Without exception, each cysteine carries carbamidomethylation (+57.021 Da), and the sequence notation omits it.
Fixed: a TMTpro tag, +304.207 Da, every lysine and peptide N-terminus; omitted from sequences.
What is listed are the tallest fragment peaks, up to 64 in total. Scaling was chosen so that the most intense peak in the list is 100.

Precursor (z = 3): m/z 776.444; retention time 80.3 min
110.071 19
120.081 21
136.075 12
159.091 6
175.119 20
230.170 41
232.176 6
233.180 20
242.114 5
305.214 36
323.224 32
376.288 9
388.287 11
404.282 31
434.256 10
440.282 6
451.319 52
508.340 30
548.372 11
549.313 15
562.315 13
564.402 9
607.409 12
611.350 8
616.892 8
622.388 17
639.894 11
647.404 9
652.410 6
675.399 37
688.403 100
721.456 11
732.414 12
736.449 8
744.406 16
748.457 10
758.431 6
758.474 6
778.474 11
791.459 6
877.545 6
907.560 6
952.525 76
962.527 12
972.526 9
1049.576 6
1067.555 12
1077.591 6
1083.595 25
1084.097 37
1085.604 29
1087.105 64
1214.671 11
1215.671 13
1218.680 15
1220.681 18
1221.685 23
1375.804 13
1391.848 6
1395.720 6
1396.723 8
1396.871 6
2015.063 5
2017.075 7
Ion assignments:
  688.403 b10 2+
  952.525 y6
  451.319 y1
  305.214 intact tag
  404.282 b1
  508.340 y2
  120.081 F immonium
  622.388 b3
  1375.804 b10
  962.527 y15 2+
  607.409 y3
  1067.555 y7
  721.456 b4
  778.474 b5
  376.288 a1
  736.449 y4
  877.545 b6
Hits: {"VFAVGVRNIDSEEVGK": "99%"}
Elemental formula: C91[13C]14H173N23[15N]4O31 | Monoisotopic mass: 2326.3142 Da | Explained intensity: 41% | Cleavages seen: 11 of 15 | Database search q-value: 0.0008 | From protein: Collagen alpha-3(VI) chain (COL6A3, P12111) | Organism: Homo sapiens | Order not shown by the fragments: F2-A3, R7-I9, S11-E12

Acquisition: Derived from Homo sapiens. The digesting enzyme was trypsin. Measured on Orbitrap Exploris 480 (HCD).